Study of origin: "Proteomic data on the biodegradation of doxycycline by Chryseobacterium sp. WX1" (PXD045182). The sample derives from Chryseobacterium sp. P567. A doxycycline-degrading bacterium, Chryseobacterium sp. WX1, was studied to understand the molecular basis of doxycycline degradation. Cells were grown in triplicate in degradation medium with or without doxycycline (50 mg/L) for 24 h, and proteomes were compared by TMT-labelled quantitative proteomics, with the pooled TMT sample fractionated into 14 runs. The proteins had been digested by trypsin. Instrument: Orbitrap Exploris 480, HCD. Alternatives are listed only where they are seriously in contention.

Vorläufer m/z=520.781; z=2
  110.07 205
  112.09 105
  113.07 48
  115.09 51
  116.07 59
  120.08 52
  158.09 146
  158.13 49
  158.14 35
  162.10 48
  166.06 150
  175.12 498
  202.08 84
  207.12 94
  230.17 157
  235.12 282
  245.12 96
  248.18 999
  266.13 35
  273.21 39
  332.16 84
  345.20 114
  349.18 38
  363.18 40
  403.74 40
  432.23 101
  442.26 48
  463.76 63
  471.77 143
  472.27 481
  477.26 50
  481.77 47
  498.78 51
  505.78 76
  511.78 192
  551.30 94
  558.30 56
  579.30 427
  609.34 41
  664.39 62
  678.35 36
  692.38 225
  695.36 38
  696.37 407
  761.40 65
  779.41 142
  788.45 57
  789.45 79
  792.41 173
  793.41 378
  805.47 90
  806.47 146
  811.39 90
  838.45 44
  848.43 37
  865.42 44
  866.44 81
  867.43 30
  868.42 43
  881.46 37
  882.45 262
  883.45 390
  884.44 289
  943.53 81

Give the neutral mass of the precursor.
1039.547 Da [(m/z − 1.00728) × 2].

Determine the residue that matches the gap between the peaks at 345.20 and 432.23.
Spacing 87.03 -> serine (S), residue mass 87.03.

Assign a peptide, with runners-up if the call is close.
* (+229.16)-DSFISSR | 99%

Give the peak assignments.
112.09 R-NH3 immonium
120.08 F immonium
158.09 y1-NH3
175.12 y1
230.17 tag ion
245.12 y2-NH3
332.16 y3-NH3
345.20 b1
349.18 y3
432.23 b2
511.78 prec-H2O++
551.30 a3
579.30 b3
609.34 y5
664.39 a4
678.35 y6-H2O
692.38 b4
696.37 y6
761.40 b5-H2O
779.41 b5
848.43 b6-H2O

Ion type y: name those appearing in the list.
y1, y3, y5 and y6.

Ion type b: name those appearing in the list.
b1, b2, b3, b4 and b5.

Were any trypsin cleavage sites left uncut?
None were missed.

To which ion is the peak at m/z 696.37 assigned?
m/z 696.37 is labelled y6, which refers to the last 6 residues (SFISSR), charge 1+.